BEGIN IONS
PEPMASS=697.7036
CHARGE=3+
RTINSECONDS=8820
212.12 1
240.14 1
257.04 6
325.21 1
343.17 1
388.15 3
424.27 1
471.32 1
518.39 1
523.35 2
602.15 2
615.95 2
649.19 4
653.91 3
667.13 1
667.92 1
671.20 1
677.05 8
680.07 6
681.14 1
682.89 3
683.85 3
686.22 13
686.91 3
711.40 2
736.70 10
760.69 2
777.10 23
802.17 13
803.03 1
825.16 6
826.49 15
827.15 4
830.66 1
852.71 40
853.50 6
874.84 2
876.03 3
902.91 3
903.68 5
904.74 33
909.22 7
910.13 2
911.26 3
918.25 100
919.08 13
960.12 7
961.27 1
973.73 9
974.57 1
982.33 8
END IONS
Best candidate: (cam)-AQMTMIQAITDALRTELK
Conf.: 0.70
Fragment assignments: 615.95 is y(11)++; 680.07 is y(12)++ +Q; 736.70 is y(13)++ +I; 802.17 is y(14)++ +M; 852.71 is y(15)++ +T; 918.25 is y(16)++ +M; 982.33 is y(17)++ +Q; 257.04 is b(2)+ +(cam)-AQ; 388.15 is b(3)+ +M; 602.15 is b(5)-H2O+

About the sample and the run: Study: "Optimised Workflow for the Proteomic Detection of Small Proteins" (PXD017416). Organism(s): Bacillus subtilis subsp. subtilis str. 168. The sample: strain: 168 trp+; material: cells; extract: Lys-C digest; method: LTQ Orbitrap Elite, CID. MS2 fragmentation method: CID. Expect fragment mass errors of up to 0.5 m/z.